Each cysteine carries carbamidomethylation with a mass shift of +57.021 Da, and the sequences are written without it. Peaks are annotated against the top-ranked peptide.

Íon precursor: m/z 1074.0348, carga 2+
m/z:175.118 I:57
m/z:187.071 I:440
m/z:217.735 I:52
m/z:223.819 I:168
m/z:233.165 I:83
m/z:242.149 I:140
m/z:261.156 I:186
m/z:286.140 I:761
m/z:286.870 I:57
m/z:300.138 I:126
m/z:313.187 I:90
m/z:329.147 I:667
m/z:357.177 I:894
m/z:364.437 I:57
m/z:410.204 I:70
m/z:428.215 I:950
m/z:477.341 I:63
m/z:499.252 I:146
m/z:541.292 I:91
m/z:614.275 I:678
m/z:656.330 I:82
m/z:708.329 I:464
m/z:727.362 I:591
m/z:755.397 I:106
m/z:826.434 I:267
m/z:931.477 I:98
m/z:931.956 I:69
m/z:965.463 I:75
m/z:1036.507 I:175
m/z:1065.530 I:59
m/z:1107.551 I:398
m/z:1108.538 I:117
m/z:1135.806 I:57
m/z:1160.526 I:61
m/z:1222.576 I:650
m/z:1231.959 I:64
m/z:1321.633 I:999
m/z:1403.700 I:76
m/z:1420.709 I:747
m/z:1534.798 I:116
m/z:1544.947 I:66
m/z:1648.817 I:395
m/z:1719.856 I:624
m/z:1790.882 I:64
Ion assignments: b2+ 187.071; AVA internal 242.149; y2+ 261.156; b3+ 286.140; AVAA internal 313.187; AAAD internal 329.147; b4+ 357.177; b5-H2O+ 410.204; b5+ 428.215; b6+ 499.252; b7+ 614.275; y7+ 708.329; b8+ 727.362; b9+ 826.434; y19++ 931.477; y9+ 965.463; y10+ 1036.507; precursor-NH3++ 1065.530; y11+ 1107.551; y12+ 1222.576; y13+ 1321.633; y14-NH3+ 1403.700; y14+ 1420.709; y16+ 1648.817; y17+ 1719.856; y18+ 1790.882
Top candidate: DAVAAADLVVDAAKEGGGFENK
Probability: 0.99
Modified residues: none | Monoisotopic mass: 2146.0542 Da | Precursor error: +0.4 ppm | Matched intensity: 88% | Bonds covered: 14 of 21 | From protein: Putative glyceraldehyde-3-phosphate dehydrogenase, phosphorylating (gap, A0A060HNE8) | Residues: 105-126 | Measured neutral mass: 2146.055 Da | Residues the ladder does not order: D1-A2, K14-E15, G16-E20, N21-K22

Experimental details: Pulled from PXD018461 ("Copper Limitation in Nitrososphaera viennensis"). Source organism: Nitrososphaera viennensis EN76. The sample: strain: EN76; material: cells; treatment: copper limitation (TETA chelator); time: 13 days; extract: TRIzol protein extract. The digestion used trypsin. The spectra were recorded on Q Exactive Plus. Charge deconvolution was applied to those fragments whose charge was readable.